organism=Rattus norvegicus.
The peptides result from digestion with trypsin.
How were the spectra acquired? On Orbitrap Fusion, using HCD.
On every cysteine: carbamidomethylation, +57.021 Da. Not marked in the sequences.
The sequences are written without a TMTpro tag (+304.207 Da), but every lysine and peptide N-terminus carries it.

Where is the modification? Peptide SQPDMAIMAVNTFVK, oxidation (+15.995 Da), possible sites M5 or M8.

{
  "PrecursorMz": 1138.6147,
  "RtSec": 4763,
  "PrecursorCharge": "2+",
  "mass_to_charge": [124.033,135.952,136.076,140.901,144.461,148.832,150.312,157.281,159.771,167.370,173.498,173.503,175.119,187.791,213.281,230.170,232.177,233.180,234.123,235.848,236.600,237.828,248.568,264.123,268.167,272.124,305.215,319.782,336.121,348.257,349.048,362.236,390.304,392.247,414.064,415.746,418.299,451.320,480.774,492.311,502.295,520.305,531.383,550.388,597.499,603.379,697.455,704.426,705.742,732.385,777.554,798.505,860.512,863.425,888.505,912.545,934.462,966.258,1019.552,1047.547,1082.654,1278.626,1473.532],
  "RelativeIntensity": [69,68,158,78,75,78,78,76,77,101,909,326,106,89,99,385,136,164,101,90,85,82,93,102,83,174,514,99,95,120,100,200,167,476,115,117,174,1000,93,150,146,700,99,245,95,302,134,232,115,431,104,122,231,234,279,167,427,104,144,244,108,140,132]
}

The position is M8, as in SQPDMAIM(ox)AVNTFVK. Looking at b5 at 863.425, b6 at 934.462 and b7 at 1047.547, the match is with M8, not with M5.

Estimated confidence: high, 99%
Matched peaks: y1 +K at 451.320 | y2 +V at 550.388 | y3 +F at 697.455 | y4 +T at 798.505 | y5 +N at 912.545 | y7 +AV at 1082.654 | b1 +S at 392.247 | b2 +Q at 520.305 | b4 +PD at 732.385 | b5 +M at 863.425 | b6 +A at 934.462 | b7 +I at 1047.547 | b2-H2O at 502.295 | a2 at 492.311 | a7 at 1019.552 | whole tag at 305.215